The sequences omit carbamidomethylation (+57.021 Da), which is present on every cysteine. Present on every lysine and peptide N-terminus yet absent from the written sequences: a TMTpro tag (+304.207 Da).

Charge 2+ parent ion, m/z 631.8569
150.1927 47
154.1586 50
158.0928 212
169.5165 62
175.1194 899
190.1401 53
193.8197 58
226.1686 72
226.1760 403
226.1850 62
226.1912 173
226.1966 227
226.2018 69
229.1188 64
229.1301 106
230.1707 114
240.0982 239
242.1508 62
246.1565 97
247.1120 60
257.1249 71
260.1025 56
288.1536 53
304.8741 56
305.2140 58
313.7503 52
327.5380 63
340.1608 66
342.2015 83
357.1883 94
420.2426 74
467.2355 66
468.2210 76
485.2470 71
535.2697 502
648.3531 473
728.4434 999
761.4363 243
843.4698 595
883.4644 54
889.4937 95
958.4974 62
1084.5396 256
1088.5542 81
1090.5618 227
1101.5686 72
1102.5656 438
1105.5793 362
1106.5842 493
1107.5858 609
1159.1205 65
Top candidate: DDLLQQAR, probability 99%
Modifications: only the fixed ones
Molecular formula: C47[13C]7H92N14[15N]2O18
Matched intensity: 49%
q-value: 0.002
Protein match: E3 ubiquitin-protein ligase AMFR (Amfr, A0A0G2K437)
Protein's organism: Rattus norvegicus
Precursor neutral mass: 1261.699 Da
Residues the ladder does not order: none
Explained peaks: 728.4434 is y6 | 175.1194 is y1 | 843.4698 is y7 | 535.2697 is b2 | 648.3531 is b3 | 761.4363 is b4 | 158.0928 is y1-NH3 | 229.1301 is y2-NH3 | 246.1565 is y2 | 889.4937 is b5 | 357.1883 is y3-NH3 | 342.2015 is internal-DLL | 420.2426 is b1 | 485.2470 is y4-NH3 | 257.1249 is internal-QQ | 229.1188 is internal-DL | 242.1508 is internal-LQ | 305.2140 is cleaved tag

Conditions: The origin of the sample is Rattus norvegicus. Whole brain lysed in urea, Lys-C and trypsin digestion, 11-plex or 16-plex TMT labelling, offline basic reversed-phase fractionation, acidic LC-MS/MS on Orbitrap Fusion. The proteins underwent trypsin digestion. Spectra were acquired by HCD fragmentation; the instrument was Orbitrap Fusion.